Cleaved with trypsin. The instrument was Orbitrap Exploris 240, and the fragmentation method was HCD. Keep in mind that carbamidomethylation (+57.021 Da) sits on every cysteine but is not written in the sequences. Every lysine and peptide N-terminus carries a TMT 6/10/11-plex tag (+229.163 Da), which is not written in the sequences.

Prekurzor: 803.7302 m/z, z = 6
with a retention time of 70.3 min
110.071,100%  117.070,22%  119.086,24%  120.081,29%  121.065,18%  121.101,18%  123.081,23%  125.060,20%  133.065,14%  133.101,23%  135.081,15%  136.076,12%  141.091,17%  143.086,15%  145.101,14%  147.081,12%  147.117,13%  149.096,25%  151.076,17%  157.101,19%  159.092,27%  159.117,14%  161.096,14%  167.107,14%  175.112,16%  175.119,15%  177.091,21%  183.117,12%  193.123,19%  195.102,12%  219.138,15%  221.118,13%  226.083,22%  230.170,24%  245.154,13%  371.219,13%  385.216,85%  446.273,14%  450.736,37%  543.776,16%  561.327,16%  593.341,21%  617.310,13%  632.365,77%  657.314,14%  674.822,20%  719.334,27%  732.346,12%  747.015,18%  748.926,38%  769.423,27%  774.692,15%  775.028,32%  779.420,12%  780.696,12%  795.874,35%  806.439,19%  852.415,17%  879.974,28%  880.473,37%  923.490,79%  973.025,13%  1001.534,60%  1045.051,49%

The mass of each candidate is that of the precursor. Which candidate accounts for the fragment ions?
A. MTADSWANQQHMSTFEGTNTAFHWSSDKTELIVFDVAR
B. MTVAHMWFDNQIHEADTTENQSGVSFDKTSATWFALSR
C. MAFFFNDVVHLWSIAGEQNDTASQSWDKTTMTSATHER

B, MTVAHMWFDNQIHEADTTENQSGVSFDKTSATWFALSR.

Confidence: 0.99
Peak identities: 110.071 is imm H | 120.081 is imm F | 159.092 is imm W | 175.119 is y1 | 230.170 is cleaved tag | 385.216 is b5²⁺ | 446.273 is y4 | 450.736 is b6²⁺ | 543.776 is b7²⁺ | 561.327 is b3 | 593.341 is y5 | 617.310 is b8²⁺ | 632.365 is b4 | 657.314 is b14³⁺ | 674.822 is b9²⁺ | 719.334 is b16³⁺ | 748.926 is y11²⁺ | 769.423 is b5 | 779.420 is y6 | 795.874 is b11²⁺ | 806.439 is y12²⁺ | 852.415 is b12²⁺ | 879.974 is y13²⁺ | 880.473 is y7 | 923.490 is y14²⁺ | 973.025 is y15²⁺ | 1001.534 is y16²⁺ | 1045.051 is y17²⁺